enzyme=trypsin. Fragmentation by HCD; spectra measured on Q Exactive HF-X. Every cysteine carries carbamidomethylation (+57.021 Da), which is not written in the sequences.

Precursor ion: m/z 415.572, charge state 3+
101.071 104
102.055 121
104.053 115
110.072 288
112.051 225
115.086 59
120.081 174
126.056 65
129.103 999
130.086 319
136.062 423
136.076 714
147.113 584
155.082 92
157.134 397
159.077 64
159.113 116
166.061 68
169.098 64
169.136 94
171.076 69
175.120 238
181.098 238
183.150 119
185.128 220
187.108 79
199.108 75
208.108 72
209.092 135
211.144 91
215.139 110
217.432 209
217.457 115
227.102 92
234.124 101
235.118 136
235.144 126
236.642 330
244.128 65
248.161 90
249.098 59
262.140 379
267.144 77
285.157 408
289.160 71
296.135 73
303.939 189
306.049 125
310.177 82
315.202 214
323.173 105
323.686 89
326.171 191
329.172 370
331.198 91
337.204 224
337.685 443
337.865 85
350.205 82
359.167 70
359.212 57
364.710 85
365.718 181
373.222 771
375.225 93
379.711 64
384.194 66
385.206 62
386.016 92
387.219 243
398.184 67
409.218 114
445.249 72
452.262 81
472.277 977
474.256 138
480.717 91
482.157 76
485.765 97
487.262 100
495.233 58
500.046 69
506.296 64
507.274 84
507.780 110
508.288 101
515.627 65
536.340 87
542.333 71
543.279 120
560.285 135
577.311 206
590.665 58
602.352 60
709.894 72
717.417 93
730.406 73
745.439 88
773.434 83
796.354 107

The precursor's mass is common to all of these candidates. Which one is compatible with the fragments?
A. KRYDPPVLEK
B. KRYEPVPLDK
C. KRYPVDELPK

B, sequence KRYEPVPLDK. Looking at matched b and y ions, we get 1 for A, 10 for B and 1 for C.

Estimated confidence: 0.99
Labelled peaks: 147.113 [y1]; 262.140 [y2]; 375.225 [y3]; 472.277 [y4]; 236.642 [y4++]; 577.311 [b4]; 289.160 [b4++]; 337.685 [b5++]; 773.434 [b6]; 387.219 [b6++]; 129.103 [y1-H2O]; 130.086 [y1-NH3]; 244.128 [y2-H2O]; 560.285 [b4-NH3]; 329.172 [b5-NH3++]; 745.439 [a6]; 326.171 [int. EPV]; 102.055 [imm(E)]; 136.076 [imm(Y)]